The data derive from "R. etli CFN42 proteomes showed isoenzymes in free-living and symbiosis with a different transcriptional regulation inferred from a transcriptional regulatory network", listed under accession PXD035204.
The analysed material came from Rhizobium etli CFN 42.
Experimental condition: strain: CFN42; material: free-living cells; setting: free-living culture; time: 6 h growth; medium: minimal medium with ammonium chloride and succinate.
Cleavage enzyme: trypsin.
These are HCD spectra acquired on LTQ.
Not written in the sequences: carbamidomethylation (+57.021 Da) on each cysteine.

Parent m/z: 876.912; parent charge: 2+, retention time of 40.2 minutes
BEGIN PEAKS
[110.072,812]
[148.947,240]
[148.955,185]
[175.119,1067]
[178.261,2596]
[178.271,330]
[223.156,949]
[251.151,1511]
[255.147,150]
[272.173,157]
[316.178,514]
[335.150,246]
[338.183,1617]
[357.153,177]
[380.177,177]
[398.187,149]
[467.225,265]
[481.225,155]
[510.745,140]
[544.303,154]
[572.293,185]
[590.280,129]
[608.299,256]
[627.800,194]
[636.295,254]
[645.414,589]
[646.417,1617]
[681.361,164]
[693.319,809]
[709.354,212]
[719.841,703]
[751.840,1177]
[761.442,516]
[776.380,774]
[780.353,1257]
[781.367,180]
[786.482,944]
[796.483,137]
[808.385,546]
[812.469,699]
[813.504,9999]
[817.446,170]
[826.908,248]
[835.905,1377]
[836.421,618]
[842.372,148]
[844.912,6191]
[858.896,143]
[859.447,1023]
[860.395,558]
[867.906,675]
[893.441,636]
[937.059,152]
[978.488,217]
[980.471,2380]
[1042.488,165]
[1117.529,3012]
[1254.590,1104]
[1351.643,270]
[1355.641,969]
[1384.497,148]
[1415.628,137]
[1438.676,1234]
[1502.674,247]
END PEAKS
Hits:
  HLM(ox)THHSLSPEEYR: 99%
Modifications: oxidation on M3
Monoisotopic mass: 1751.8050 Da
Backbone bonds with an ion: 12 of 13
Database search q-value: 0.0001
Protein: Transcriptional regulatory protein RosR (rosR, Q52741)
Location: 92-105
Taxon: Rhizobium etli
Observed mass: 1751.809 Da
Residues the ladder does not order: P10-E11
Fragment matches: y1 (175.119), y2 (338.183), y3 (467.225), y5 (693.319), y6 (780.353), y7 (893.441), y8 (980.471), y9 (1117.529), y10 (1254.590), y10++ (627.800), y11 (1355.641), y12 (1502.674), y12++ (751.840), y13++ (808.385), b2 (251.151), b3 (398.187), b5 (636.295), y12-CH4SO (1438.676), y12-CH4SO++ (719.841), y13-CH4SO++ (776.380), b3-H2O (380.177), b4-H2O (481.225), b5-CH4SO (572.293), b6-CH4SO (709.354), b7-H2O (842.372), b9-H2O (1042.488), b12-CH4SO (1351.643), a2 (223.156), a5 (608.299), prec-CH4SO++ (844.912), prec-H2O++ (867.906), H immonium (110.072)